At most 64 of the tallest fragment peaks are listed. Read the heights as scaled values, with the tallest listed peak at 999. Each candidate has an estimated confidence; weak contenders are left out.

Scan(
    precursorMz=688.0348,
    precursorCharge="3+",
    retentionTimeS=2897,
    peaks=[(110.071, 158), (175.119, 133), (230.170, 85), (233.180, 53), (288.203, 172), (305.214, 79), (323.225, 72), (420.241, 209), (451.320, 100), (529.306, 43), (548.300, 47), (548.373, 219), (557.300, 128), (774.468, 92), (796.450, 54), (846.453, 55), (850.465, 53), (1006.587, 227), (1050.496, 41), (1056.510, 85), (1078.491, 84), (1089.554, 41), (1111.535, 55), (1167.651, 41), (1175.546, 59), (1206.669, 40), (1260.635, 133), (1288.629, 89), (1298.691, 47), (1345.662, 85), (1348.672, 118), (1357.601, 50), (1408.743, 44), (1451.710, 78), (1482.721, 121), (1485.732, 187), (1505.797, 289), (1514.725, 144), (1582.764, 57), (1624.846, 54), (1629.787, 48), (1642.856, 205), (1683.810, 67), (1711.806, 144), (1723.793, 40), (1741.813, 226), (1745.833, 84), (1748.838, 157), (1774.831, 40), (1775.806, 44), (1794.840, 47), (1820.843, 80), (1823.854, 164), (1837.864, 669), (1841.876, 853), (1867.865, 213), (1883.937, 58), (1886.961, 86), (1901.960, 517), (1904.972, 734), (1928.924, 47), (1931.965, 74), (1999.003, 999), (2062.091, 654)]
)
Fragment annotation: Imm-H at 110.071, cleaved tag at 305.214, b(1) at 420.241, y(1) at 451.320, a(2) at 529.306, y(2) at 548.373, b(2) at 557.300, y(4) at 774.468, a(7) at 1050.496, b(7) at 1078.491, b(8) at 1175.546, y(8) at 1206.669, a(9) at 1260.635, b(9) at 1288.629, y(10) at 1408.743, y(11) at 1505.797, b(11) at 1514.725, y(12)-18 at 1624.846, y(12) at 1642.856, parent at 2062.091
Rank 1: (tmtpro)-DHPAMAEPLPEPK(tmtpro), carrying a sodium ion in place of a proton (+21.982 Da) at an undetermined site
Assignment confidence: probable, 90%
Species: Rattus norvegicus

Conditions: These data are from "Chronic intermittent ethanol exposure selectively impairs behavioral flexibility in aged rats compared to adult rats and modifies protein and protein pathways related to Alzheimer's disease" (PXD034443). Sample: Rattus norvegicus. Conditions of this sample: material: hippocampus; time: aged (70 weeks old at start); tmt mix: ethanol gavage and water gavage rats; fraction: 16. For digestion, trypsin was used. Which instrument? Q Exactive HF.